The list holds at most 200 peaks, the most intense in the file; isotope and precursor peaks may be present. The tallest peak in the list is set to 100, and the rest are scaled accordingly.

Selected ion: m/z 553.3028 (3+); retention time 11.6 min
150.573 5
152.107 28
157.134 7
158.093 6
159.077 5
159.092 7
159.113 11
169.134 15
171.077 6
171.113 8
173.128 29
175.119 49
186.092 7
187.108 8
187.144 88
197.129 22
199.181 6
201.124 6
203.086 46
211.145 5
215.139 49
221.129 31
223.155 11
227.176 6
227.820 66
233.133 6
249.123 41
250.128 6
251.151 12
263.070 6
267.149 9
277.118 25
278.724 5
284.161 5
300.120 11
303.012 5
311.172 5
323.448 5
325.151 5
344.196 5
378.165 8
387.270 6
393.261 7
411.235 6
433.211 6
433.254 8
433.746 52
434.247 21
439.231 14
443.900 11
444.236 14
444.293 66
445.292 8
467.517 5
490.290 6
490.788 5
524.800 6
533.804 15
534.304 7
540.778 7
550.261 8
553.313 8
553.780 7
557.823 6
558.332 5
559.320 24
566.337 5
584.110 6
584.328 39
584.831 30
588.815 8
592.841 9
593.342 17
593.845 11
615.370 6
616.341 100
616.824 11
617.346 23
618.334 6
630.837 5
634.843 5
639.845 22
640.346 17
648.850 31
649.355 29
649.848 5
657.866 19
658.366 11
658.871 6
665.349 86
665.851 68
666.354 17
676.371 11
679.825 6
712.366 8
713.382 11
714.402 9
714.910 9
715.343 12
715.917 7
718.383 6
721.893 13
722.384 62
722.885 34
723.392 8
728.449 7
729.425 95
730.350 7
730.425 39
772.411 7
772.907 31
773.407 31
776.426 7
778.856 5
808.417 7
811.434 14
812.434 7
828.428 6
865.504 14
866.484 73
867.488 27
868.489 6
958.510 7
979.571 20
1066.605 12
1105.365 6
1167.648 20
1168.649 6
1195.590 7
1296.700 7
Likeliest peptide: LTFETSLHLGN[Deamidated]GIVR (prob. 0.99)
Elemental formula: C74H120N20O23; Error: +1.8 ppm; Intensity explained: 61%; Bonds covered: 13 of 14; Neutral mass: 1656.887 Da; Residues whose order the peaks leave open: I13-V14
Interpreted peaks: {"616.341": "y6", "729.425": "y7", "187.144": "a2", "866.484": "y8", "444.293": "y4", "722.384": "y13++", "433.746": "y8++", "175.119": "y1", "215.139": "b2", "249.123": "internal-TF", "584.328": "y11++", "730.425": "y7 M+1", "722.885": "y13++ M+1", "772.907": "y14++", "221.129": "internal-TF-CO", "773.407": "y14++ M+1", "648.850": "y12++", "584.831": "y11++ M+1", "649.355": "y12++ M+1", "173.128": "internal-SL-CO", "867.488": "y8 M+1", "277.118": "internal-FE", "559.320": "y5", "617.346": "y6 M+1", "197.129": "b2-H2O", "639.845": "y12-H2O++", "434.247": "y8++ M+1", "979.571": "y9", "1167.648": "y11", "640.346": "y12-H2O++ M+1", "533.804": "y10++", "439.231": "internal-TSLH", "1066.605": "y10", "251.151": "internal-LH", "713.382": "y13-H2O++", "223.155": "internal-LH-CO", "378.165": "internal-TFE", "723.392": "y13++ M+2", "171.113": "internal-LG", "534.304": "y10++ M+1", "1296.700": "y12", "387.270": "y3", "201.124": "internal-SL", "1168.649": "y11 M+1", "158.093": "y1-NH3", "524.800": "y10-H2O++", "250.128": "internal-TF M+1", "490.290": "y9++", "868.489": "y8 M+2", "490.788": "y9++ M+1", "344.196": "b3-H2O"}

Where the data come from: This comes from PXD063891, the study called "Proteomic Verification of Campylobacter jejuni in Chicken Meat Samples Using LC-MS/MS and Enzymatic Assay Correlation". Colonies lysed in urea or SDS loading buffer with heat, short SDS-PAGE stacking into one band, in-gel trypsin digestion, desalting; nanoLC C18 20-min gradient, Orbitrap Exploris 240 positive mode DDA. Conditions of this sample: material: bacterial colonies isolated from retail chicken meat; medium: selective agar, microaerobic, 37 °C; extract: whole-cell lysate, in-gel trypsin digest. Peptides were produced with trypsin as the protease. Analysis was carried out on Orbitrap Exploris 240.